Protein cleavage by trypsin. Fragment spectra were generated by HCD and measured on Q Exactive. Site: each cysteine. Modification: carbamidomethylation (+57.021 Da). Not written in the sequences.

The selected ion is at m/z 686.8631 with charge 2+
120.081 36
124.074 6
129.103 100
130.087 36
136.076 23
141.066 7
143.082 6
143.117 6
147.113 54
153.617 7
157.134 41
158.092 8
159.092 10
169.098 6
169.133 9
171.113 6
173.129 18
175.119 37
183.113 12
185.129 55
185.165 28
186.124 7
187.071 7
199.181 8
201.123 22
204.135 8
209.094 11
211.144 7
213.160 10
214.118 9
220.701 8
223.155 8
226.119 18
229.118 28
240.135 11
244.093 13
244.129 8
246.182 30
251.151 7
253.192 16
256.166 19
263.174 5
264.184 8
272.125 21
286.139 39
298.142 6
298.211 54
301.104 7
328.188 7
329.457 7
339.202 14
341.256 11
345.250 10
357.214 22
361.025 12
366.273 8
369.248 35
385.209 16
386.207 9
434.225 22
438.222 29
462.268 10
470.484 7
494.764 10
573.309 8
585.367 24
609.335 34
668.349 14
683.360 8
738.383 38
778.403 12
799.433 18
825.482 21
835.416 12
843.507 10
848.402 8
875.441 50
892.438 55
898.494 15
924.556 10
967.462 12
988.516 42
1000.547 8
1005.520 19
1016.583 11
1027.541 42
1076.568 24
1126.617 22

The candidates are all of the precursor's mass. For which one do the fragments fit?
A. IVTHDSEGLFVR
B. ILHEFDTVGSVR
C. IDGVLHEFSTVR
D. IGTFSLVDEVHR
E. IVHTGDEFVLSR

C
Matched b and y ions stand at 2 for A, 1 for B, 11 for C, 2 for D and 2 for E.

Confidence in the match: very high, 99%
Annotated peaks:
* 120.081 = immonium F
* 158.092 = y1-NH3
* 175.119 = y1
* 201.123 = a2
* 229.118 = b2
* 272.125 = int DGV
* 286.139 = b3
* 357.214 = a4
* 385.209 = b4
* 438.222 = y7^2
* 462.268 = y4
* 494.764 = y8^2
* 609.335 = y5
* 738.383 = y6
* 875.441 = y7
* 988.516 = y8